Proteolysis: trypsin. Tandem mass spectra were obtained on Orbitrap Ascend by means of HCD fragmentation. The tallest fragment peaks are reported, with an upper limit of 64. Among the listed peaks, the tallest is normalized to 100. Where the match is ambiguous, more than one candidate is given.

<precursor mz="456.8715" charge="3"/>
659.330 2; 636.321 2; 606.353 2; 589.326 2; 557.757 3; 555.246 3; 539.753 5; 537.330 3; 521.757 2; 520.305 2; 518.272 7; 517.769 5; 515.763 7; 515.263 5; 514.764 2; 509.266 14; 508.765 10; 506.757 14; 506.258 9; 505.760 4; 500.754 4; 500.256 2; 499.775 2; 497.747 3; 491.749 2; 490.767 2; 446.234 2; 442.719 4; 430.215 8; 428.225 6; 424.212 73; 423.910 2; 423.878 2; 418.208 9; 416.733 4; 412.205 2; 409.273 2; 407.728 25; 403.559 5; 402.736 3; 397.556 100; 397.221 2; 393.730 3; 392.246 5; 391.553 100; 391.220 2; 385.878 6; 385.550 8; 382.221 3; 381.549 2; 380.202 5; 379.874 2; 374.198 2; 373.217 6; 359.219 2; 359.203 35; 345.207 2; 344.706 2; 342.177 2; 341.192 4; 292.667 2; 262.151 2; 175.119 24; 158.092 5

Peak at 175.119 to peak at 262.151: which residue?
The difference is 87.032, which corresponds to serine (S), residue mass 87.032.

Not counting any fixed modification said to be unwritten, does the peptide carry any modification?
The answer is yes: a TMTpro tag on the N-terminus, phosphorylation on S3 and phosphorylation on S5.

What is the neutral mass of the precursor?
1367.593 Da, found by subtracting 1.00728 from the m/z and multiplying the difference by 3.

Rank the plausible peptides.
(+304.21)-SQS(+79.97)RS(+79.97)PSR
Chance of being right: 0.98

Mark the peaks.
158.092 [y1-17], 175.119 [y1], 262.151 [y2], 292.667 [y5-98^2], 341.192 [y3-18], 342.177 [y3-17], 359.203 [y3], 373.217 [b4-98^2], 392.246 [b1], 424.212 [parent-98^3], 428.225 [y4-98], 520.305 [b2], 589.326 [b3-98]

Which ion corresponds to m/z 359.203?
That peak, m/z 359.203, is y3: the last 3 residues (PSR), charge 1+.

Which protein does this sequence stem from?
NK-tumor recognition protein (NKTR, P30414), residues 1309 to 1316 (shared; other genes: 1).

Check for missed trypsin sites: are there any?
The count is 1, after R4.

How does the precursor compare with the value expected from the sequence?
Theory gives m/z 456.8713; the error is then +0.5 ppm.